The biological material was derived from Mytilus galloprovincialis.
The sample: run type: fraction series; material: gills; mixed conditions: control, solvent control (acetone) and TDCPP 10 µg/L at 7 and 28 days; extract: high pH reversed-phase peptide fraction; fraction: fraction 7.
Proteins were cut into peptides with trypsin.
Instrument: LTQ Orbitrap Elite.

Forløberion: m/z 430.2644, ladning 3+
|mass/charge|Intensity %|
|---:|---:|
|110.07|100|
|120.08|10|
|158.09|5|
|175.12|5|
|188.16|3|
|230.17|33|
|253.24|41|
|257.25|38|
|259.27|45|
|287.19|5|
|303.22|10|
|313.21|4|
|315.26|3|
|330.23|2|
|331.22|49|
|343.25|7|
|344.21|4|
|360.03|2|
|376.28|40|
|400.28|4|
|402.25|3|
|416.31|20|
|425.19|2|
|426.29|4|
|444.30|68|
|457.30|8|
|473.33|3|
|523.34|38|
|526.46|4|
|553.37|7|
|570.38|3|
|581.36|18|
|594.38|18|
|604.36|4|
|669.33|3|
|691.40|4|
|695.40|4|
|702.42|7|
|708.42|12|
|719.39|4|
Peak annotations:
376.28	y1+
523.34	y2+
594.38	y3+
708.42	y4+
331.22	b1+
444.30	b2+
581.36	b3+
695.40	b4+
691.40	y4-NH3+
426.29	b2-H2O+
303.22	a1+
416.31	a2+
553.37	a3+
110.07	H immonium
120.08	F immonium
230.17	intact tag
Likeliest peptide: (tmt)-TIHNAFK(tmt), very high, 99%
Elemental formula: C54[13C]8H99N13[15N]2O14
Calculated mass: 1287.7705 Da
Neutral mass: 1287.771 Da
Order not fixed by the main ion series: none